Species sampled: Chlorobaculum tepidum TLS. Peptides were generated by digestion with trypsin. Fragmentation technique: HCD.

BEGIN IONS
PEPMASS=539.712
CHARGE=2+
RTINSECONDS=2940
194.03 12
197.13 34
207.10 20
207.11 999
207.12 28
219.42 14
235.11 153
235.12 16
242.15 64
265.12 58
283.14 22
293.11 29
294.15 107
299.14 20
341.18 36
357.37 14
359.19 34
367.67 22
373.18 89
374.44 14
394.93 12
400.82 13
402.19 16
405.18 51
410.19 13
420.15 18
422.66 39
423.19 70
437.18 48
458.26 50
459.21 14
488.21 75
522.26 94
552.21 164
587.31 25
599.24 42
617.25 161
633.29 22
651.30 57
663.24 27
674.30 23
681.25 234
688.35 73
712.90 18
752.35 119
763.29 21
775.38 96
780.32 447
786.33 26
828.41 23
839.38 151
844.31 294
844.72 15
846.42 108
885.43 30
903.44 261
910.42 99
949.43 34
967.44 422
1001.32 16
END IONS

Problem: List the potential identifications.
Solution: SFYEDM[Oxidation]DR
Confidence: 99%

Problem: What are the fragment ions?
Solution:
207.11 → a2
235.11 → b2
373.18 → y3-CH4SO
420.15 → y3-NH3
422.66 → y6^2+
437.18 → y3
488.21 → y4-CH4SO
552.21 → y4
617.25 → y5-CH4SO
663.24 → y5-H2O
681.25 → y5
780.32 → y6-CH4SO
844.31 → y6

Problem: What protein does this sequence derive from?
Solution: Cysteine--tRNA ligase (cysS, Q8KAK2), residues 111 to 118.